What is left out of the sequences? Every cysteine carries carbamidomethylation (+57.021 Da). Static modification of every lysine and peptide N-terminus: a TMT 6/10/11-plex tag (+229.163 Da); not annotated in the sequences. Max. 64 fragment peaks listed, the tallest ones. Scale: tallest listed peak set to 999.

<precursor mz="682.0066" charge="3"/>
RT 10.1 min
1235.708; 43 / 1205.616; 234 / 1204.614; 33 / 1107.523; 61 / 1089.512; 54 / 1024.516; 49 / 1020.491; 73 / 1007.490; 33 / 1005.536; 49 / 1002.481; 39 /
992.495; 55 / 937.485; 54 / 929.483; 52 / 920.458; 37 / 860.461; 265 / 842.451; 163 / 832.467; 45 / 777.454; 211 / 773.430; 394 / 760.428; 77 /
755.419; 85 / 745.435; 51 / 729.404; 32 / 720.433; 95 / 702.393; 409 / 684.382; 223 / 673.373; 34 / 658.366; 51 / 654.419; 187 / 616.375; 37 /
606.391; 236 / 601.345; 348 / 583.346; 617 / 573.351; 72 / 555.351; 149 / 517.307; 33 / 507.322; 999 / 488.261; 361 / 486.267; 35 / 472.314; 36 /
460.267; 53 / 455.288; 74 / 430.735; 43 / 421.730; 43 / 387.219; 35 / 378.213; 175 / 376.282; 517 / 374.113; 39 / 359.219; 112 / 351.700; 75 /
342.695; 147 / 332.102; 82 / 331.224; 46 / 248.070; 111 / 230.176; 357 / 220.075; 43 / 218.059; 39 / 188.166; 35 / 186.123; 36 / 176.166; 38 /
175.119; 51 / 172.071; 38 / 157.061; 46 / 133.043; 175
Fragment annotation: imm(C(cam)) = 133.043; int. GN = 172.071; int. CG = 218.059; int. SC-CO = 220.075; int. SC = 248.070; a1 = 331.224; int. CGN = 332.102; b1 = 359.219; y1 = 376.282; a2 = 460.267; b2 = 488.261; y2 = 507.322; a3 = 573.351; b3 = 601.345; y3 = 606.391; b4-H2O = 684.382; b4 = 702.393; y4 = 720.433; a5 = 745.435; b5-H2O = 755.419; y5-NH3 = 760.428; b5 = 773.430; y5 = 777.454; a6 = 832.467; b6-H2O = 842.451; b6 = 860.461; y6-NH3 = 920.458; y6 = 937.485; a7 = 992.495; b7-H2O = 1002.481; y7-NH3 = 1007.490; b7 = 1020.491; y7 = 1024.516; b8-H2O = 1089.512; b8 = 1107.523
Putative peptide: EEITASCSCGNVMK [very strong]
PTMs: only the fixed ones
Precursor mass error: +6.8 ppm
Intensity explained: 67%
Protein: Large ribosomal subunit protein bL31 (rpmE, P0A7N0)
Protein positions: 10-23
Precursor neutral mass: 2042.998 Da
Cleavage: one end was not made by the enzyme

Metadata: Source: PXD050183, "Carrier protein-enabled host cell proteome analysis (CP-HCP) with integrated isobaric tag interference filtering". Organism(s): Escherichia coli. Recorded for this sample: strain: DH5-alpha; material: cell lysate digest; medium: LB broth. For digestion, trypsin was used. Mass spectrometer: Orbitrap Fusion. Fragmentation method: HCD.